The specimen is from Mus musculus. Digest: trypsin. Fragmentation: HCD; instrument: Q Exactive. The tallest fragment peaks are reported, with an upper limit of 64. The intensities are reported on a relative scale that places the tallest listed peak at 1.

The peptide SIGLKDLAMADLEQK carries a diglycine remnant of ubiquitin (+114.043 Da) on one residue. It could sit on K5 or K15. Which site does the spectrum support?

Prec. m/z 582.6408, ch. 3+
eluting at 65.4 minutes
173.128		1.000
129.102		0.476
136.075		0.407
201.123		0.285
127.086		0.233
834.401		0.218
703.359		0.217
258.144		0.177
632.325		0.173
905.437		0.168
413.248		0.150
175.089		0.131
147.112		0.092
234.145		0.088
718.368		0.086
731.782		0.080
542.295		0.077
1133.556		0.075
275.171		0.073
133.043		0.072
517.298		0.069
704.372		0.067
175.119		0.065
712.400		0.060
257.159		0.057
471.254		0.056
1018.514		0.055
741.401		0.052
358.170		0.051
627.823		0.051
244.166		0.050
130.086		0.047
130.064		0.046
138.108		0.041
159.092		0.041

With the modification at K5, the peptide reads SIGLK(gg)DLAMADLEQK. y(5) at 632.325, y(6) at 703.359 and y(7) at 834.401 can be explained by K5 but not by K15.

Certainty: 99%
Fragment matches: {"173.128": "a(2)", "129.102": "y(1)-H2O", "201.123": "b(2)", "834.401": "y(7)", "703.359": "y(6)", "258.144": "b(3)", "632.325": "y(5)", "905.437": "y(8)", "413.248": "int GLK(gg)", "147.112": "y(1)", "542.295": "int K(gg)DLA", "1133.556": "y(10)", "275.171": "y(2)", "517.298": "y(4)", "257.159": "y(2)-H2O", "471.254": "int LK(gg)D", "1018.514": "y(9)", "358.170": "int K(gg)D", "130.086": "y(1)-NH3"}